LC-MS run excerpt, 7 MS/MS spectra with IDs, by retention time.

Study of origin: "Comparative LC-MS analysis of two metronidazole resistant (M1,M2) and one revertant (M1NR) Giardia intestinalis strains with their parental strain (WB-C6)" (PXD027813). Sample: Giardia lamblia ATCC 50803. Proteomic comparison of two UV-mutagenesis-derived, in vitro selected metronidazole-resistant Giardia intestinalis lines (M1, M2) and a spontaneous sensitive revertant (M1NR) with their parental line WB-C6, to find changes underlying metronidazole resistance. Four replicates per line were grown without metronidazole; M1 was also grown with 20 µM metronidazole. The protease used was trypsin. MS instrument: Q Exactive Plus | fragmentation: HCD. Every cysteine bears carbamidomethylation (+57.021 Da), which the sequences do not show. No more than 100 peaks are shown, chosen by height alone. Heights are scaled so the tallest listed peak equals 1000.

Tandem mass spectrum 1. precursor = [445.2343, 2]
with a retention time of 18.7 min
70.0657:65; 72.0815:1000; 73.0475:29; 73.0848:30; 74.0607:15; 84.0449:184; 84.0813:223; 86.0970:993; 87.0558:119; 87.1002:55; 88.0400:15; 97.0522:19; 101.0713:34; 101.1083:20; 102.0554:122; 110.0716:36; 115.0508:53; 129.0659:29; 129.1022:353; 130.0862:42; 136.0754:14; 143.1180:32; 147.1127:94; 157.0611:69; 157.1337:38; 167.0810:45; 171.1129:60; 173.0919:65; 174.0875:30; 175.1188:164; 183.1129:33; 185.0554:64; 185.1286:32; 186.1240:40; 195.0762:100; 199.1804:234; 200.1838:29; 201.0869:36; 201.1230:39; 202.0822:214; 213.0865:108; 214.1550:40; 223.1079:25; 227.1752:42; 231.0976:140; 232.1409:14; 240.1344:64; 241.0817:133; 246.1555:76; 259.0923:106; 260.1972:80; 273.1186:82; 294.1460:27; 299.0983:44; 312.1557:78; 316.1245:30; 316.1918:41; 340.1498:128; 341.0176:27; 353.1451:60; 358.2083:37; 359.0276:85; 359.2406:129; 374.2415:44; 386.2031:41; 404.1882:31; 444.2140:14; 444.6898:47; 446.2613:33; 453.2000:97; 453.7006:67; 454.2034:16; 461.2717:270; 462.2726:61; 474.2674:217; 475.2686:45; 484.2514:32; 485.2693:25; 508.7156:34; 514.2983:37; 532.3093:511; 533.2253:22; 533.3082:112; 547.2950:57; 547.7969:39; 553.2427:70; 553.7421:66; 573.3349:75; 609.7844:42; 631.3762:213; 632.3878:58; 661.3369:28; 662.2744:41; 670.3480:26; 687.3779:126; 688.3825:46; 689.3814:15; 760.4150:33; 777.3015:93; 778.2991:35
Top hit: EEVASNLK, 99%
Precursor error: -1.4 ppm | Measured neutral mass: 888.454 Da | Order taken from the database: none
Fragment annotation: 72.08 -> imm V | 86.10 -> imm L/I | 532.31 -> y5 | 129.10 -> y1-H2O | 461.27 -> y4 | 84.08 -> imm K-NH3 | 202.08 -> internal-SN | 631.38 -> y6 | 84.04 -> imm E-H2O | 231.10 -> a2 | 241.08 -> b2-H2O | 340.15 -> b3-H2O | 102.06 -> a1 | 87.06 -> imm N | 533.31 -> y5 M+1 | 259.09 -> b2 | 147.11 -> y1 | 273.12 -> internal-ASN | 260.20 -> y2 | 462.27 -> y4 M+1 | 171.11 -> internal-VA | 87.10 -> imm L/I M+1 | 374.24 -> y3 | 130.09 -> y1-NH3 | 316.19 -> y6++ | 386.20 -> internal-ASNL | 514.30 -> y5-H2O | 760.42 -> y7 | 143.12 -> internal-VA-CO | 174.09 -> internal-SN-CO | 73.08 -> imm V M+1 | 101.11 -> imm K

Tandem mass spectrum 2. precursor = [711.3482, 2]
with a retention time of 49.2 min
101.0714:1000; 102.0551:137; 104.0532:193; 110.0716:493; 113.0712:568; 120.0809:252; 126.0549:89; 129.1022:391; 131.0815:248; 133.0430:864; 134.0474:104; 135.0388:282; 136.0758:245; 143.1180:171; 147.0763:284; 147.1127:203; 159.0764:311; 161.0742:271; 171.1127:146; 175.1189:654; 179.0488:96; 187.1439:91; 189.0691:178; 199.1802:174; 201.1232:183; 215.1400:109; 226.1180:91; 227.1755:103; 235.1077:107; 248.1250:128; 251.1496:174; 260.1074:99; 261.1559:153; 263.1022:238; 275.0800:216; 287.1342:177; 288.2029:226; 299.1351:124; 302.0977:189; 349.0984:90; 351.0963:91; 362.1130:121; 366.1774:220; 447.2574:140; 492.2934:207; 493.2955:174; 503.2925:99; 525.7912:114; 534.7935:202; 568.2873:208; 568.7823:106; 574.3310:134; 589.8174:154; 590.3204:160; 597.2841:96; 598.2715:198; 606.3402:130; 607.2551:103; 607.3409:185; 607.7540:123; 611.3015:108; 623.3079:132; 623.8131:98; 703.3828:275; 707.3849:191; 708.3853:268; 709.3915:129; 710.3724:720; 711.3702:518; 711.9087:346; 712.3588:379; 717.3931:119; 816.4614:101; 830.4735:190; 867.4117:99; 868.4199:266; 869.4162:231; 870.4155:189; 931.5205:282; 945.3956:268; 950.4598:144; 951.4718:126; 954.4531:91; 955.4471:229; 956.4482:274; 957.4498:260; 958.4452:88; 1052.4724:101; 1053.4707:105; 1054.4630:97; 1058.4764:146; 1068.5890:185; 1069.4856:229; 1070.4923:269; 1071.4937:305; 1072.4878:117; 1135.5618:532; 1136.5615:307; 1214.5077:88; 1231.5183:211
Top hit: SAQPSFEEVSVNK, 90%
Precursor error: -1.1 ppm | Measured neutral mass: 1420.682 Da | Order taken from the database: S1-A2, P4-V9, S10-V11
Fragment annotation: 101.07 -> imm Q | 1135.56 -> y10 | 129.10 -> y1-H2O | 159.08 -> b2 | 1136.56 -> y10 M+1 | 120.08 -> imm F | 131.08 -> a2 | 366.18 -> b4-H2O | 568.29 -> y10++ | 147.11 -> y1 | 287.13 -> b3 | 261.16 -> y2 | 447.26 -> y4 | 102.06 -> imm E | 623.31 -> y11-H2O++ | 623.81 -> y11-H2O++ M+1
Apparently also in the isolation window: LLQHTLQLATER (2+), giving 175.12 -> y1 | 227.18 -> b2 | 492.29 -> b4 | 717.39 -> y6 | 830.47 -> y7 | 931.52 -> y8

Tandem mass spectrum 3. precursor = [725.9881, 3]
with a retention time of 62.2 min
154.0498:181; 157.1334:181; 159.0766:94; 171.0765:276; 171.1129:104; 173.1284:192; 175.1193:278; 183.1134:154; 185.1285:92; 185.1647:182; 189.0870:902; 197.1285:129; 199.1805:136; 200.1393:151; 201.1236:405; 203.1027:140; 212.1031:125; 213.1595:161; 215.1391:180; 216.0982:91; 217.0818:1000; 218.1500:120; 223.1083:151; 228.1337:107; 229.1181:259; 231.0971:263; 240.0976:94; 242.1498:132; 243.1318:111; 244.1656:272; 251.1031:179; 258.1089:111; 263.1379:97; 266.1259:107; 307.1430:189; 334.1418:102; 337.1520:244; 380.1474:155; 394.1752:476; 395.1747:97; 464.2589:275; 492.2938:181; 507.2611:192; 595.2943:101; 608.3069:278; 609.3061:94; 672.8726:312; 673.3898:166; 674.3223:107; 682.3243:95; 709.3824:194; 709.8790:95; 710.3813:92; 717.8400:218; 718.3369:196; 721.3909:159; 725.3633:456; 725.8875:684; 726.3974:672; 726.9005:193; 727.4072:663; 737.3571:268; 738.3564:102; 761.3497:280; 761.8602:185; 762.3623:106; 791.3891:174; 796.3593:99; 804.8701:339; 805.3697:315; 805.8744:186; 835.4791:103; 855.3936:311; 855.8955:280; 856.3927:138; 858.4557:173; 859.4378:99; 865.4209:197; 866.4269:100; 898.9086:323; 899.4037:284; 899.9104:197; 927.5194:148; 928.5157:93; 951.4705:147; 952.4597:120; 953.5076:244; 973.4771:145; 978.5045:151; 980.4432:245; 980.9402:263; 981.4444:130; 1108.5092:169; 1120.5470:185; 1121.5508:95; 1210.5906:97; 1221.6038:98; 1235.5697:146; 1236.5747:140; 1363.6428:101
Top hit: SEYSTSSAQDFDHLTISCK, 99%
Precursor error: -0.1 ppm | Measured neutral mass: 2174.942 Da | Order taken from the database: S1-E2, C18-K19
Fragment annotation: 217.08 -> b2 | 189.09 -> a2 | 394.18 -> y3 | 804.87 -> y14++ | 898.91 -> y16++ | 805.37 -> y14++ M+1 | 855.39 -> y15++ | 899.40 -> y16++ M+1 | 855.90 -> y15++ M+1 | 761.35 -> y13++ | 608.31 -> y5 | 980.94 -> y17++ M+1 | 980.44 -> y17++ | 717.84 -> y12++ | 899.91 -> y16++ M+2 | 718.34 -> y12++ M+1 | 507.26 -> y4 | 307.14 -> y2 | 805.87 -> y14++ M+2 | 1120.55 -> y9 | 858.46 -> y7 | 721.39 -> y6 | 380.15 -> b3 | 1235.57 -> y10 | 973.48 -> y8 | 1236.57 -> y10 M+1 | 856.39 -> y15++ M+2 | 981.44 -> y17++ M+2 | 1363.64 -> y11 | 796.36 -> y14-NH3++ | 395.17 -> y3 M+1 | 682.32 -> y11++ | 1121.55 -> y9 M+1 | 609.31 -> y5 M+1

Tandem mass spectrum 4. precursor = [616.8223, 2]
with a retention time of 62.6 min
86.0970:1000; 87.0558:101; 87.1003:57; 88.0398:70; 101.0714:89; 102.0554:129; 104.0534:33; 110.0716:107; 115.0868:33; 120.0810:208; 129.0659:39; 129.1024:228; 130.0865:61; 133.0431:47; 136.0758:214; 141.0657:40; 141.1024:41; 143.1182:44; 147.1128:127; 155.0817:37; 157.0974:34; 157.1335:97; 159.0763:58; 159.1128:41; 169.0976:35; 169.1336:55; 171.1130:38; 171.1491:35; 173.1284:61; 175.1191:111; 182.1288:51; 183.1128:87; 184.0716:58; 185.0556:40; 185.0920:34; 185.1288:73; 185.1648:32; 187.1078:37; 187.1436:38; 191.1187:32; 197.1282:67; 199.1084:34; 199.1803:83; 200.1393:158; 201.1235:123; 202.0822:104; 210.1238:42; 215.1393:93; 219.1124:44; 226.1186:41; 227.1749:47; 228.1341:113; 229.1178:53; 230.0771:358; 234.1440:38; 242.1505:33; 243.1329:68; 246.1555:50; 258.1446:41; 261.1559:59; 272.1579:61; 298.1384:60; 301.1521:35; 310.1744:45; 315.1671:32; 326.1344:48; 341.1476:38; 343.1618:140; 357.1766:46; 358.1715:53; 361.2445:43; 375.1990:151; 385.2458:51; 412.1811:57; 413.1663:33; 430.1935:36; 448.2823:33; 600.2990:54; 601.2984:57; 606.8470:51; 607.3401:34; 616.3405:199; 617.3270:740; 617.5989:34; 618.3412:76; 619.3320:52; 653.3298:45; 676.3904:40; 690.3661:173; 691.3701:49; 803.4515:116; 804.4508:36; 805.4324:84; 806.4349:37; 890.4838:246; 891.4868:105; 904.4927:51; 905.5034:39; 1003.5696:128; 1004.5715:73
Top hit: NDLSLAEETIK, 99%
Precursor error: +0.4 ppm | Measured neutral mass: 1231.630 Da | Order taken from the database: N1-D2, T9-I10
Fragment annotation: 86.10 -> imm L/I | 230.08 -> b2 | 890.48 -> y8 | 129.10 -> y1-H2O | 690.37 -> y6 | 343.16 -> b3 | 102.06 -> imm E | 1003.57 -> y9 | 147.11 -> y1 | 803.45 -> y7 | 891.49 -> y8 M+1 | 202.08 -> a2 | 87.06 -> a1 | 1004.57 -> y9 M+1 | 88.04 -> imm D | 130.09 -> y1-NH3 | 87.10 -> imm L/I M+1 | 412.18 -> b4-H2O | 619.33 -> y5 | 385.25 -> internal-LSLA | 691.37 -> y6 M+1 | 326.13 -> b3-NH3 | 361.24 -> y3 | 804.45 -> y7 M+1 | 430.19 -> b4 | 413.17 -> b4-NH3 | 315.17 -> a3

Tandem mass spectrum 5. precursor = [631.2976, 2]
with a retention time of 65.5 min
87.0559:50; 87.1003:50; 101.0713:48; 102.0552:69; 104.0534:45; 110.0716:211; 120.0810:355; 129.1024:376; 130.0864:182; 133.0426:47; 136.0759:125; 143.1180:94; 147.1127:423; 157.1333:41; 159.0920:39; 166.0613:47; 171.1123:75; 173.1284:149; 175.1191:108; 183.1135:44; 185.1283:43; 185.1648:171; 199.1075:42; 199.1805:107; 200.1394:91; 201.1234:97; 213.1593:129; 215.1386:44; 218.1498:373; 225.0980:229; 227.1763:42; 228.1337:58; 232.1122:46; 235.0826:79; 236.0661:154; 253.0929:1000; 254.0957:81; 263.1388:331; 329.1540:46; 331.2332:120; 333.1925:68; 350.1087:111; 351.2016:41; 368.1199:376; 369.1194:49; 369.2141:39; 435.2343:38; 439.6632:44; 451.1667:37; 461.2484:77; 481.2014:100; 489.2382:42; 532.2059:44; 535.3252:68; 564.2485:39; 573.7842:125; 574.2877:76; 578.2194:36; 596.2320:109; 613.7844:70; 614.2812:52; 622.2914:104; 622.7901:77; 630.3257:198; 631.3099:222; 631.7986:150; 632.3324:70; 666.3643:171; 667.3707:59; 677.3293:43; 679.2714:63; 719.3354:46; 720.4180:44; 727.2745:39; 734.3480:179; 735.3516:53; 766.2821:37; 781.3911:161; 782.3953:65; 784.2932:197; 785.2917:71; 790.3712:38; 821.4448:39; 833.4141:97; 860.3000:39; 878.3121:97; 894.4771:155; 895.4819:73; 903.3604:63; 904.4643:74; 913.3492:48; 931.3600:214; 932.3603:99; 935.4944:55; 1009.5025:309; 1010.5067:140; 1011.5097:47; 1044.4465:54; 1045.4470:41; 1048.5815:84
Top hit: DHDIDMGFLAK, 99%
Precursor error: -0.2 ppm | Measured neutral mass: 1260.581 Da | Order taken from the database: none
Fragment annotation: 253.09 -> b2 | 147.11 -> y1 | 129.10 -> y1-H2O | 368.12 -> b3 | 218.15 -> y2 | 120.08 -> imm F | 1009.50 -> y9 | 225.10 -> a2 | 931.36 -> b8 | 110.07 -> imm H | 784.29 -> b7 | 130.09 -> y1-NH3 | 666.36 -> y6 | 781.39 -> y7 | 894.48 -> y8 | 1010.51 -> y9 M+1 | 573.78 -> y10++ | 331.23 -> y3 | 350.11 -> b3-H2O | 596.23 -> b5 | 622.29 -> parent-H2O++ | 481.20 -> b4 | 932.36 -> b8 M+1 | 201.12 -> y2-NH3 | 200.14 -> y2-H2O | 254.10 -> b2 M+1 | 235.08 -> b2-H2O | 622.79 -> parent-H2O++ M+1 | 574.29 -> y10++ M+1 | 895.48 -> y8 M+1 | 785.29 -> b7 M+1 | 535.33 -> y5 | 782.40 -> y7 M+1 | 903.36 -> a8 | 667.37 -> y6 M+1 | 1044.45 -> b9 | 369.12 -> b3 M+1 | 913.35 -> b8-H2O | 1011.51 -> y9 M+2 | 104.05 -> imm M | 185.13 -> internal-LA | 157.13 -> internal-LA-CO | 1045.45 -> b9 M+1 | 727.27 -> b6 | 766.28 -> b7-H2O | 451.17 -> internal-DMGF | 578.22 -> b5-H2O

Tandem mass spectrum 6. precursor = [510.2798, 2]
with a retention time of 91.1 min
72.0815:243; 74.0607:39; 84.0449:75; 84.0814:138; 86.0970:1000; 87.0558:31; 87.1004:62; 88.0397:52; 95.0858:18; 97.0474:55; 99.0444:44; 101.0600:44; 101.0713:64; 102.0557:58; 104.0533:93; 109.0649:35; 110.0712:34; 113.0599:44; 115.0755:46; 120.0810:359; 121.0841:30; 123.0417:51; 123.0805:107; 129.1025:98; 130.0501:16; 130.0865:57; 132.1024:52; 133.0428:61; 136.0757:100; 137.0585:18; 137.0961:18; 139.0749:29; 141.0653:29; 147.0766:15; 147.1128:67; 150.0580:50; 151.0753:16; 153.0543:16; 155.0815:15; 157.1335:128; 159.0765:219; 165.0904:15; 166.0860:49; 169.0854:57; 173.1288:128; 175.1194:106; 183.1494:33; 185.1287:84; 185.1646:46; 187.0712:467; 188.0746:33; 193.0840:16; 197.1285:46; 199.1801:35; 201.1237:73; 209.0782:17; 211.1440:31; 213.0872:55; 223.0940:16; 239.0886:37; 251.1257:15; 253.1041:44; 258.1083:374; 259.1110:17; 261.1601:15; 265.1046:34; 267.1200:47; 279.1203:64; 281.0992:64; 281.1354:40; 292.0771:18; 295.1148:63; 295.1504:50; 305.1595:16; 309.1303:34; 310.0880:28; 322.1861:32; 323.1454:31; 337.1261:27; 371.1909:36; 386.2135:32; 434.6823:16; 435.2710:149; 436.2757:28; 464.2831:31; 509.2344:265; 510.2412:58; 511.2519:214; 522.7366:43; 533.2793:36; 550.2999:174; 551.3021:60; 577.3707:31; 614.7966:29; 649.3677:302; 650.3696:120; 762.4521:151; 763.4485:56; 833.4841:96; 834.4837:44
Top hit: DAALVDLFR, 99%
Precursor error: +0.3 ppm | Measured neutral mass: 1018.545 Da | Order taken from the database: D1-A2
Fragment annotation: 86.10 -> imm L/I | 187.07 -> b2 | 258.11 -> b3 | 120.08 -> imm F | 649.37 -> y5 | 72.08 -> imm V | 159.08 -> a2 | 550.30 -> y4 | 762.45 -> y6 | 435.27 -> y3 | 157.13 -> internal-AL-CO | 650.37 -> y5 M+1 | 175.12 -> y1 | 833.48 -> y7 | 185.13 -> internal-AL | 87.10 -> imm L/I M+1 | 551.30 -> y4 M+1 | 763.45 -> y6 M+1 | 88.04 -> a1 | 834.48 -> y7 M+1 | 371.19 -> b4 | 533.28 -> y4-NH3 | 188.07 -> b2 M+1 | 322.19 -> y2 | 121.08 -> imm F M+1 | 436.28 -> y3 M+1 | 259.11 -> b3 M+1 | 305.16 -> y2-NH3 | 261.16 -> internal-LF

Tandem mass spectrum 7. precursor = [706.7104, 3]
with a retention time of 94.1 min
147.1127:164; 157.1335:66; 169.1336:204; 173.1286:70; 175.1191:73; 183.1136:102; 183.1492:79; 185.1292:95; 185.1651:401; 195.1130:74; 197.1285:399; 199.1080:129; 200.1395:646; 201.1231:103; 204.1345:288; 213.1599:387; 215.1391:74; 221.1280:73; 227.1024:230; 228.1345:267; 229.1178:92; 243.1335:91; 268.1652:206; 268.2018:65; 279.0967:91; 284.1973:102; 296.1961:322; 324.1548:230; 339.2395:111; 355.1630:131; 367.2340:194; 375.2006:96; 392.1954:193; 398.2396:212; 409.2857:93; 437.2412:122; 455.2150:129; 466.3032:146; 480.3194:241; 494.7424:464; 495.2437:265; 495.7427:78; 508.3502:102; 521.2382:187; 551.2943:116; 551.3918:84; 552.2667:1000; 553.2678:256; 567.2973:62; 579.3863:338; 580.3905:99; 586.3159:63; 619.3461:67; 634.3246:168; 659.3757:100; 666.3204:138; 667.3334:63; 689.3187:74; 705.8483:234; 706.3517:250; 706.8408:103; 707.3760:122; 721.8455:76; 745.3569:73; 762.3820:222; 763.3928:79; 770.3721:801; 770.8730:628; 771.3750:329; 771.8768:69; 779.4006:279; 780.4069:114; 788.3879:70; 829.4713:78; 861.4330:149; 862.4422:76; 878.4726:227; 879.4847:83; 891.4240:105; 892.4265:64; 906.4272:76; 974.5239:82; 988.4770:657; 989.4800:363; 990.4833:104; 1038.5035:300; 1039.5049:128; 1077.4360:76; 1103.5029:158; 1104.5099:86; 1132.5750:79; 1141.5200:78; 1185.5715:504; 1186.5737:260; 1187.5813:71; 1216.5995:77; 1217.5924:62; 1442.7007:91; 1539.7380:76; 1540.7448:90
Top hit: IVAPVVPPELDPEQIEGMGK, 99%
Precursor error: +0.7 ppm | Measured neutral mass: 2117.109 Da | Order taken from the database: I1-V2, P4-V5, P8-E9, G17-M18
Fragment annotation: 552.27 -> internal-PPELD | 770.37 -> y14++ | 988.48 -> y9 | 770.87 -> y14++ M+1 | 494.74 -> y9++ | 185.17 -> a2 | 213.16 -> b2 | 989.48 -> y9 M+1 | 579.39 -> b6 | 771.38 -> y14++ M+2 | 296.20 -> internal-PVV | 204.13 -> y2 | 495.24 -> y9++ M+1 | 553.27 -> internal-PPELD M+1 | 480.32 -> b5 | 324.15 -> internal-PPE | 762.38 -> y7 | 268.17 -> internal-VAP | 367.23 -> internal-VAPV | 392.20 -> y4 | 521.24 -> y5 | 634.32 -> y6 | 147.11 -> y1 | 1103.50 -> y10 | 355.16 -> internal-PEQ | 455.22 -> internal-PELD | 437.24 -> internal-PPEL | 891.42 -> y8 | 990.48 -> y9 M+2 | 284.20 -> b3 | 580.39 -> b6 M+1 | 1540.74 -> y14 M+1 | 1104.51 -> y10 M+1 | 551.39 -> a6 | 495.74 -> y9++ M+2 | 1216.60 -> y11 | 721.85 -> y13++ | 1539.74 -> y14 | 745.36 -> y7-NH3 | 771.88 -> y14++ M+3 | 619.35 -> internal-PVVPPE | 892.43 -> y8 M+1 | 1217.59 -> y11 M+1